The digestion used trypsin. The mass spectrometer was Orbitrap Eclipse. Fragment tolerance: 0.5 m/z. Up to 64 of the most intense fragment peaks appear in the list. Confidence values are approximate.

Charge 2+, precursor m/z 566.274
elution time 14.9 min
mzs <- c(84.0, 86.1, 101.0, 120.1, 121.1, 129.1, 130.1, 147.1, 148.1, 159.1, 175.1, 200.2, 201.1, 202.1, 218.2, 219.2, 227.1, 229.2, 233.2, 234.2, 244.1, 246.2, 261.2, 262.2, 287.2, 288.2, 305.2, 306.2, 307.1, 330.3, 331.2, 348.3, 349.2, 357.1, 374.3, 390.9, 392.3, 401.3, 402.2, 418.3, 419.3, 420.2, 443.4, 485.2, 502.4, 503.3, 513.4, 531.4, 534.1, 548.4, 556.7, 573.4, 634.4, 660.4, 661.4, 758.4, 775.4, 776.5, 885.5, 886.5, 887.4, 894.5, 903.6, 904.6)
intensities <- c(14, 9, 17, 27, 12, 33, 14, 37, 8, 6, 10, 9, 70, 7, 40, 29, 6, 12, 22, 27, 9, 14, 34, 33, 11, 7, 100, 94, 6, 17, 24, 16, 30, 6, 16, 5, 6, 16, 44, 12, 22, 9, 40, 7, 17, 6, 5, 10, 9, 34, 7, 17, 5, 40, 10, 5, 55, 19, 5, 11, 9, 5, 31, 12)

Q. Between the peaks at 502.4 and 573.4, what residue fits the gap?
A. Difference 71.0, in line with alanine (A) (residue mass 71.0).

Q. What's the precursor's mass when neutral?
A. (m/z − 1.00728) × 2 = 1130.533 Da.

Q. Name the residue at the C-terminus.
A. Arginine [R].

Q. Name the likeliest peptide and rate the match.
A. DIQDSAQQAR
Match probability: 0.99

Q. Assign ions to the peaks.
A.
86.1	Imm-L/I
175.1	y1
201.1	a2
229.2	b2
246.2	y2
287.2	y5^2
374.3	y3
485.2	y4-NH3
502.4	y4
503.3	y4 13C
573.4	y5
660.4	y6
661.4	y6 13C
775.4	y7
776.5	y7 13C
885.5	y8-H2O
886.5	b8
903.6	y8
904.6	y8 13C

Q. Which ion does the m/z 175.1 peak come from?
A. The ion y1 gives the peak at m/z 175.1; it corresponds to the last residue (R), charge 1+.